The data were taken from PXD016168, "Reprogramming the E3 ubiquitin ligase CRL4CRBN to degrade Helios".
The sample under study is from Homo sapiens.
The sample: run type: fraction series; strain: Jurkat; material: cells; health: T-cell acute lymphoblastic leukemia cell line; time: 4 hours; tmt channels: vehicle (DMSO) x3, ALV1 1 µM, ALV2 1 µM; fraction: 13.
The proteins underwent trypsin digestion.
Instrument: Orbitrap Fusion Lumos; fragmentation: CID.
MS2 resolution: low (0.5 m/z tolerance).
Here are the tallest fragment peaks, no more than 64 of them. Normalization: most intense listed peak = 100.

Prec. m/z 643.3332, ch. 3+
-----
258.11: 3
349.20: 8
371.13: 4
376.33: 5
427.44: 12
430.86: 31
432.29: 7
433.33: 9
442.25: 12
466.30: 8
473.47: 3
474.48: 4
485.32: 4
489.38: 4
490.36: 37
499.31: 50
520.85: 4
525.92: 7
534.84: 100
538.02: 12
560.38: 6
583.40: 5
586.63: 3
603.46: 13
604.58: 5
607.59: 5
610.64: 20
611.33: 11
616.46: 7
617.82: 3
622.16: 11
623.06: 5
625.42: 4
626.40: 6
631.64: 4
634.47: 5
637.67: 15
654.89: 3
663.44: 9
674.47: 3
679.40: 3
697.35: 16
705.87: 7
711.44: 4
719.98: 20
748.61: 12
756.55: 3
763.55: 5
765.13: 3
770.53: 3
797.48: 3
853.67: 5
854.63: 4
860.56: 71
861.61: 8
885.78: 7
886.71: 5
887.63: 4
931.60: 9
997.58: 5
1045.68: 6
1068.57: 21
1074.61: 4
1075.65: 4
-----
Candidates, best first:
  (+229.16)-SDAGHWNAPC(+57.02)LGGK(+229.16) - 0.99
Modified residues: a TMT 6/10/11-plex tag on the N-terminus, carbamidomethylation on C10 and a TMT 6/10/11-plex tag on K14; Molecular formula: C78[13C]8H132N22[15N]2O24S; Cleavages seen: 12 of 13; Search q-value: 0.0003; From protein: Trinucleotide repeat-containing gene 6C protein (TNRC6C, Q9HCJ0); Residues: 1874-1887; Organism: Homo sapiens
Assigned peaks:
349.20  b(5)^2
376.33  y(1)
430.86  y(6)^2
432.29  b(2)
433.33  y(2)
442.25  b(6)^2
466.30  y(7)^2
485.32  b(3)-18
490.36  y(3)
499.31  b(7)^2
534.84  b(8)^2
538.02  y(13)^3
560.38  b(4)
583.40  b(9)^2
603.46  y(4)
604.58  y(4) 13C
616.46  y(9)^2
637.67  p-18^3
663.44  b(10)^2
679.40  b(5)-18
697.35  b(5)
719.98  b(11)^2
748.61  b(12)^2
763.55  y(5)
860.56  y(6)
861.61  y(6) 13C
931.60  y(7)
997.58  b(7)
1045.68  y(8)
1068.57  b(8)